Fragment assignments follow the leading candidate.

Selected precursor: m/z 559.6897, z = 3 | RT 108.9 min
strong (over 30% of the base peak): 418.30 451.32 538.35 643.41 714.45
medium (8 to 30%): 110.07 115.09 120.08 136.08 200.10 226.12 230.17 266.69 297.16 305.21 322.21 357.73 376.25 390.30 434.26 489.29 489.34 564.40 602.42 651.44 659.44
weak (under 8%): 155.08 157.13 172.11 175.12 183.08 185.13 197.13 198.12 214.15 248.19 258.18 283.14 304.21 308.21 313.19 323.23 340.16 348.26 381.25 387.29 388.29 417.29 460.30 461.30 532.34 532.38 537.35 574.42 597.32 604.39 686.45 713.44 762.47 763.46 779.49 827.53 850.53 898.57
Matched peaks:
internal AI-28: 157.13
internal QA-28: 172.11
internal AI: 185.13
internal PQ-28: 198.12
internal QA: 200.10
internal PQ: 226.12
internal PQA: 297.16
cleaved tag: 305.21
internal QAI: 313.19
y4-18(2+): 381.25
a1: 390.30
b1: 418.30
y1: 451.32
y2: 538.35
b3: 643.41
y3: 651.44
a4: 686.45
b4: 714.45
y4-17: 762.47
y4: 779.49
b5: 827.53
y5: 850.53
b6: 898.57
Assignment: (tmtpro)-IPQAIAQLSK(tmtpro) (high, 99%)
PTMs: a TMTpro tag on the N-terminus and a TMTpro tag on K10 | Chemical formula: C64[13C]14H135N15[15N]4O20 | Intensity explained: 55% | Bond coverage: 8 of 9 | From protein: NADH dehydrogenase [ubiquinone] 1 alpha subcomplex subunit 9, mitochondrial (NDUFA9, Q16795) | Order not shown by the fragments: P2-Q3

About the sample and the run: Organism of origin: Homo sapiens. The sample was digested using trypsin. Run on Orbitrap Exploris 480, fragmented with HCD.